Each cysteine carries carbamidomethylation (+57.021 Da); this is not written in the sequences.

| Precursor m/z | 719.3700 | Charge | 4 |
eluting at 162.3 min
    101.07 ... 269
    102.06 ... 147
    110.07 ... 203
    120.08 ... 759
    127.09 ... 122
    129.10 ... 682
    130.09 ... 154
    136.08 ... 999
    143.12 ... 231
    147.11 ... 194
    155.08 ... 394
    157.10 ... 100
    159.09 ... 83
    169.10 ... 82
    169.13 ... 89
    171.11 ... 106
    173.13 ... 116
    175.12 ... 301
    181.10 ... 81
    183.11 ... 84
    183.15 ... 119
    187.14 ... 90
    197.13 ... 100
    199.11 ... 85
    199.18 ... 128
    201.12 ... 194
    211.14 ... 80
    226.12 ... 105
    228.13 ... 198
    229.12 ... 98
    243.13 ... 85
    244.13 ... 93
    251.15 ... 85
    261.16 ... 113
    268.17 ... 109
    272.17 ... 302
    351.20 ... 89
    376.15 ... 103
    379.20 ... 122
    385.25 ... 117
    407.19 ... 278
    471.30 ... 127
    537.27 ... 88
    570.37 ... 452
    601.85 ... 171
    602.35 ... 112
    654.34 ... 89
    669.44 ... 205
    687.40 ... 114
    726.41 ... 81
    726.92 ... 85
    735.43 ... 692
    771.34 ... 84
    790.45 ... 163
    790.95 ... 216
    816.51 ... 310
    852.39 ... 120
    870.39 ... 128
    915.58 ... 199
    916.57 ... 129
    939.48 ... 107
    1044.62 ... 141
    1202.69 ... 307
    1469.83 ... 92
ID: YGGPPPDSVYSGVQ[Deamidated]PGIGTEVFVGKIPR
Conf.: moderate
Not ruled out: YGGPPPDSVYSGVQPGIGTEVFVGKIPR via the M+1 peak - very weak
The extra dalton could be deamidation or an isotope peak.
Organism: Homo sapiens
Fragment annotation for the first candidate:
175.12	y1
272.17	y2
385.25	y3
570.37	y5
669.44	y6
816.51	y7
915.58	y8
1044.62	y9
1202.69	y11
601.85	y11++
1469.83	y14
735.43	y14++
771.34	b8
870.39	b9
726.41	y14-H2O++
726.92	y14-NH3++
790.95	y15-H2O++
852.39	b9-H2O
127.09	internal GP-CO
129.10	internal GV-CO
143.12	internal GI-CO
155.08	internal GP
157.10	internal GV
171.11	internal GI
183.15	internal IP-CO
201.12	internal VQ[Deamidated]-CO
211.14	internal IP
226.12	internal SGV-H2O
228.13	internal GIG
229.12	internal VQ[Deamidated]
244.13	internal SGV
268.17	internal PGI
407.19	internal PPPD
102.06	imm E
120.08	imm F
136.08	imm Y

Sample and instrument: Sample source (organism): Homo sapiens. Sample conditions: material: peripheral blood mononuclear cells; treatment: untreated control; extract: nuclear proteins; method: Q Exactive LC-MS/MS. Digested with trypsin. Precursors were fragmented using HCD.